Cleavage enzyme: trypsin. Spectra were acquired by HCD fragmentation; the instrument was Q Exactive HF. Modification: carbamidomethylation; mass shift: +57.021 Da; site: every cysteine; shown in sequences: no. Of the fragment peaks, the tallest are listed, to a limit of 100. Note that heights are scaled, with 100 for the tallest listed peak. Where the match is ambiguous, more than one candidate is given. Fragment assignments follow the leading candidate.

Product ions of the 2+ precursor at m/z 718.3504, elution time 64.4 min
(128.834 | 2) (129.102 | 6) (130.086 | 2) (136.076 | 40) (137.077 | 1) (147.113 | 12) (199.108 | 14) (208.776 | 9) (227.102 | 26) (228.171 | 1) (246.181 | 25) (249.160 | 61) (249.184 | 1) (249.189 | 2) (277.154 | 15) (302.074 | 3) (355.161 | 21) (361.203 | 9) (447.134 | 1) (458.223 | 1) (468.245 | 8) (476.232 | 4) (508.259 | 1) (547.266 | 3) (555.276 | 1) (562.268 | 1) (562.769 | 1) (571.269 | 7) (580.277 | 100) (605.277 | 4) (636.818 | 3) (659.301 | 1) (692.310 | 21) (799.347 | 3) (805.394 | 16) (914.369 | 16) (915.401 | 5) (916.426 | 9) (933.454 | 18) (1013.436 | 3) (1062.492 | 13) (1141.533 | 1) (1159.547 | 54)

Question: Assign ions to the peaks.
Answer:
y1 +K: 147.11
y2 +V: 246.18
y4 +DD: 476.23
y5 +E: 605.28
y6 +S: 692.31
y7 +L: 805.39
y8 +Q: 933.45
y9 +E: 1062.49
y10 +P: 1159.55
y10++: 580.28
y11++ +L: 636.82
b2 +YL: 277.15
y1-H2O: 129.10
y1-NH3: 130.09
y2-H2O: 228.17
y4-H2O: 458.22
y8-NH3: 916.43
y10-H2O: 1141.53
y10-H2O++: 571.27
a2: 249.16
internal PE-CO: 199.11
internal PE: 227.10
internal PEQ: 355.16
internal SEDD: 447.13
internal LPEQ: 468.25
internal PEQLS: 555.28
Imm-Y: 136.08
Imm-Y M+1: 137.08

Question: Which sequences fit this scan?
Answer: YLPEQLSEDDVK [0.99]

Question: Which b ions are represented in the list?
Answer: b2.